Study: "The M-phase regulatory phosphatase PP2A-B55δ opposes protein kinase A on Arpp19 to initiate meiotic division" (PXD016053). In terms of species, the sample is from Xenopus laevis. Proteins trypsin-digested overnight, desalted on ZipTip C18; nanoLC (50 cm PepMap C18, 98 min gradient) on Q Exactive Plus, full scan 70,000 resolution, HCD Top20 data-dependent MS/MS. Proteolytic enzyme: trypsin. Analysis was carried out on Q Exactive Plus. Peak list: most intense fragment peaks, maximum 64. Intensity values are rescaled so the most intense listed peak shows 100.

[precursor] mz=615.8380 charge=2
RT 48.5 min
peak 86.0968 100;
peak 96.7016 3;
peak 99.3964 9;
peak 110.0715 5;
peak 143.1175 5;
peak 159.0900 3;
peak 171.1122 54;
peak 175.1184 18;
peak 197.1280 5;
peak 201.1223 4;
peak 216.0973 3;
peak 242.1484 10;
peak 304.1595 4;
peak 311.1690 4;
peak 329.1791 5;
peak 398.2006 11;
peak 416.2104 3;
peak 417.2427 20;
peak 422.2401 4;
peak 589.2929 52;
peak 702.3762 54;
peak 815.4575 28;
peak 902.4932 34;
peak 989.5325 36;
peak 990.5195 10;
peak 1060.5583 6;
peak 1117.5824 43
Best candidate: IGASSLLGDIER, 99%
Modifications: none | Calculated monoisotopic mass: 1229.6616 Da | Error: -0.1 ppm | Explained intensity: 93%
What each peak is:
y1: 175.12
y2: 304.16
y3: 417.24
y5: 589.29
y6: 702.38
y7: 815.46
y8: 902.49
y9: 989.53
y10: 1060.56
y11: 1117.58
b2: 171.11
b3: 242.15
b4: 329.18
b5: 416.21
b4-H2O: 311.17
b5-H2O: 398.20
a2: 143.12
internal SL: 201.12
internal GAS: 216.10
imm(L/I): 86.10